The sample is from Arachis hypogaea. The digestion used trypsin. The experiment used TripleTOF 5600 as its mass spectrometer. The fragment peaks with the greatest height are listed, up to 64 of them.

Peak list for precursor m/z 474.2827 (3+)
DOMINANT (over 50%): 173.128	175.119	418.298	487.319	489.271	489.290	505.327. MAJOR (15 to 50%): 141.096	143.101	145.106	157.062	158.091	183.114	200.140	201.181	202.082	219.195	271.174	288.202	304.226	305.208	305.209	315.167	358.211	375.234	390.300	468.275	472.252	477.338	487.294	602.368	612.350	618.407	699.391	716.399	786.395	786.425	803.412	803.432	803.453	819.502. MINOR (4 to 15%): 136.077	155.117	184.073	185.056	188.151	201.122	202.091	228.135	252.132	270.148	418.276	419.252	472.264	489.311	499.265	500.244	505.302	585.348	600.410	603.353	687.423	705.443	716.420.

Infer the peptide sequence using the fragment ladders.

For precursor m/z 474.2827 and charge 3+: neutral mass 1419.826 Da.

y series, read from the C-terminus, starting from water plus a proton (19.018):
y1 175.119: +156.101 = R
y2 288.202: +113.083 = L/I
y3 375.234: +87.032 = S
y4 489.271: +114.037 = N
y5 602.368: +113.097 = L/I
y6 716.399: +114.031 = N
y7 803.432: +87.033 = S
Delta mass, final y ion to intact peptide (MH+): 617.40 = unidentified residues

From the N-terminus, the b series, with one proton (1.007) as its origin:
b1 418.298: +417.291 = L/I with the terminal +304.21
b2 505.327: +87.029 = S
b3 618.407: +113.080 = L/I
b4 705.443: +87.036 = S
b5 819.502: +114.059 = N

Result: [iTRAQ8plex]-LSLSNINSLR, 1419.835 Da (calculated). The masses do not tell L from I, so that choice is not read from the ladders.

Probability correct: 99%
Peak labels: 418.298 [b1], 487.319 [b2-H2O], 505.327 [b2], 489.271 [y4], 175.119 [y1], 173.128 [SL-CO internal], 305.209 [whole tag], 602.368 [y5], 375.234 [y3], 202.082 [SN internal], 803.432 [y7], 716.399 [y6], 158.091 [y1-NH3], 472.252 [y4-NH3], 786.425 [y7-NH3], 390.300 [a1], 477.338 [a2], 618.407 [b3], 183.114 [SL-H2O internal], 315.167 [LSN internal], 819.502 [b5], 200.140 [NI-CO internal], 288.202 [y2], 271.174 [y2-NH3], 468.275 [prec-H2O(3+)], 699.391 [y6-NH3], 358.211 [y3-NH3], 201.122 [SL internal], 184.073 [SN-H2O internal], 705.443 [b4], 585.348 [y5-NH3], 228.135 [NI internal], 600.410 [b3-H2O], 687.423 [b4-H2O]